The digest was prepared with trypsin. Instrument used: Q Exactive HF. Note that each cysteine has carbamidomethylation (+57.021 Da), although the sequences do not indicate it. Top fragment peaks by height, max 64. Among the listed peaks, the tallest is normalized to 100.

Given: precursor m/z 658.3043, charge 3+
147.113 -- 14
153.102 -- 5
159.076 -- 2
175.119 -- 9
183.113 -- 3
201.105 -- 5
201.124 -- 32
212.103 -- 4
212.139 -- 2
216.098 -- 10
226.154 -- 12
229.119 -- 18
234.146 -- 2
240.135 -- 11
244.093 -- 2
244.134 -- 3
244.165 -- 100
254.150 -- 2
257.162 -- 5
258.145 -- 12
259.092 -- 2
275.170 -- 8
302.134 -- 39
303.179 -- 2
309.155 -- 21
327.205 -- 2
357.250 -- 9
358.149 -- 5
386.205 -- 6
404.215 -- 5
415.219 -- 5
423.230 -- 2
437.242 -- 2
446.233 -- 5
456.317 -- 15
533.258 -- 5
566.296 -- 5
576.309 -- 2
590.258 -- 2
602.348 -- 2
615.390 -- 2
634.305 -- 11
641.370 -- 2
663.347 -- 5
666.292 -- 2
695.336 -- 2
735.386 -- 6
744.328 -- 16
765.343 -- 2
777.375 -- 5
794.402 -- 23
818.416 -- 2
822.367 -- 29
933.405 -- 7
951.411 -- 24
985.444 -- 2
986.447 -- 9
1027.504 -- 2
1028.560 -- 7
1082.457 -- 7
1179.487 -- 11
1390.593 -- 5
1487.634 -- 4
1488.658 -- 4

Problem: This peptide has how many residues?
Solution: 17 amino acid residues.

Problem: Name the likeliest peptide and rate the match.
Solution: VEEKPPNPMEGMTEEQK - 99%

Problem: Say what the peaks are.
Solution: [(201.124, "a2"), (822.367, "y7"), (951.411, "y8"), (794.402, "b7"), (309.155, "int(PPN)"), (229.119, "b2"), (744.328, "y13²⁺"), (147.113, "y1"), (258.145, "y2-NH3"), (226.154, "int(KP)"), (634.305, "y5"), (1179.487, "y10"), (275.170, "y2"), (1082.457, "y9"), (933.405, "y8-H2O"), (386.205, "y3-H2O"), (533.258, "y4"), (257.162, "y2-H2O"), (446.233, "b8²⁺"), (404.215, "y3"), (1390.593, "y12"), (663.347, "b6-NH3"), (777.375, "b7-NH3"), (212.103, "int(PN)"), (1487.634, "y13"), (590.258, "y10²⁺"), (765.343, "y6"), (259.092, "int(EE)"), (666.292, "int(PPNPME)")]

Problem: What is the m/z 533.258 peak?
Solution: At m/z 533.258 the ion is y4, which denotes the last 4 residues (EEQK), charge 1+.

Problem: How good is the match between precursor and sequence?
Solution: Calculated m/z 658.3045 implies an error of -0.4 ppm.